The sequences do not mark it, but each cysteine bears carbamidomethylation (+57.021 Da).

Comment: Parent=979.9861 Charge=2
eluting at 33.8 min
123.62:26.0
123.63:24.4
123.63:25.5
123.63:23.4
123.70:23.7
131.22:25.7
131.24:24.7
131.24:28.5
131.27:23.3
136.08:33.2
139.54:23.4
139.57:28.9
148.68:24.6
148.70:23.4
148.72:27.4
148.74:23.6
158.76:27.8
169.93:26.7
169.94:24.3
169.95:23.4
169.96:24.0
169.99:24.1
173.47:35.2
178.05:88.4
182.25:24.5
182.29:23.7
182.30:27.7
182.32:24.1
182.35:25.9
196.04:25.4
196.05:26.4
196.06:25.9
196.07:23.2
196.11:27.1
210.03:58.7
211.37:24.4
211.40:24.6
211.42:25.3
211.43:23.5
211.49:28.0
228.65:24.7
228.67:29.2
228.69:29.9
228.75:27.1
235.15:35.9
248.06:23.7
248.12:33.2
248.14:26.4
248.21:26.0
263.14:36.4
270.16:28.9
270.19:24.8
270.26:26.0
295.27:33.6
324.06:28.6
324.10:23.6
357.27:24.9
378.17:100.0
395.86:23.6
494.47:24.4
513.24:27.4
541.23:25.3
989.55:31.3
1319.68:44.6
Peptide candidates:
1) YVDYVGSWGPLILGHADP - fair
Fragment matches: b3 378.17, y13 1319.68, b2 263.14, a2 235.15, Y immonium 136.08, y10 989.55, a4 513.24, b4 541.23

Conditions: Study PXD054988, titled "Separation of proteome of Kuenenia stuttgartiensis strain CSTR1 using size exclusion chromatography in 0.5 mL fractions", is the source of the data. The biological material was derived from Candidatus Kuenenia stuttgartensis. Sample details: run type: fraction series; strain: CSTR1; material: cell extract; extract: size exclusion fraction F18 (0.5 mL); fraction: F18. Proteins were digested with trypsin. These are HCD spectra acquired on Orbitrap Fusion.